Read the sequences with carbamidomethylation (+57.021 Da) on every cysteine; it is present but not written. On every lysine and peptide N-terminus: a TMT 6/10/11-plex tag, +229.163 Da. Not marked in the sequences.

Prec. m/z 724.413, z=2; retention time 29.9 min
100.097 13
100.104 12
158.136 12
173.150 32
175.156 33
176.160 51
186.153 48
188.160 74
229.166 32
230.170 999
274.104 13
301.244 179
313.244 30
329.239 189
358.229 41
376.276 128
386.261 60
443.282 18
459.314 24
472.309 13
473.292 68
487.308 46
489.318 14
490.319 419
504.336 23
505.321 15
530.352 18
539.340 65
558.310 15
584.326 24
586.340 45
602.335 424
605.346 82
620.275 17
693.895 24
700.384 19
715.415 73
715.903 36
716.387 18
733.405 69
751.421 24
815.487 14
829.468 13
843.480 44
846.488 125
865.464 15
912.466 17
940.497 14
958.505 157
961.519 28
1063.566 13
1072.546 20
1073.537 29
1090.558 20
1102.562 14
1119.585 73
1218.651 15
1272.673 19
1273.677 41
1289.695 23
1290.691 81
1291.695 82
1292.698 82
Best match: VGTDIQDNK
Match confidence: 0.99
PTMs: only the fixed ones; Elemental formula: C56[13C]8H108N14[15N]2O21; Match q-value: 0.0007; From protein: Farnesyl pyrophosphate synthase (Fdps, Q920E5); Neutral mass: 1446.811 Da
Fragment matches: cleaved tag at 230.170 | internal-GTD at 274.104 | a1 at 301.244 | b1 at 329.239 | y1 at 376.276 | b2 at 386.261 | a3 at 459.314 | y2-H2O at 472.309 | y2-NH3 at 473.292 | b3 at 487.308 | y2 at 490.319 | b4-H2O at 584.326 | b4 at 602.335 | y3 at 605.346 | b5 at 715.415 | precursor-NH3++ at 715.903 | y4 at 733.405 | a6 at 815.487 | y5-NH3 at 829.468 | b6 at 843.480 | y5 at 846.488 | b7-H2O at 940.497 | b7 at 958.505 | y6 at 961.519 | b8 at 1072.546 | y8-NH3 at 1102.562 | y8 at 1119.585

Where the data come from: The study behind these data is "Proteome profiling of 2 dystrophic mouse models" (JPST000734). Sample origin: Mus musculus. Conditions of this sample: strain: C57BL/6 background; material: tibialis anterior muscle; health: mixed: healthy and Duchenne muscular dystrophy models; multiplexed genotypes: wild type, mdx, mdx52 (3 mice each); fraction: IEF fraction 29. Proteolysis was carried out with trypsin. MS/MS on Q Exactive, fragmentation by HCD.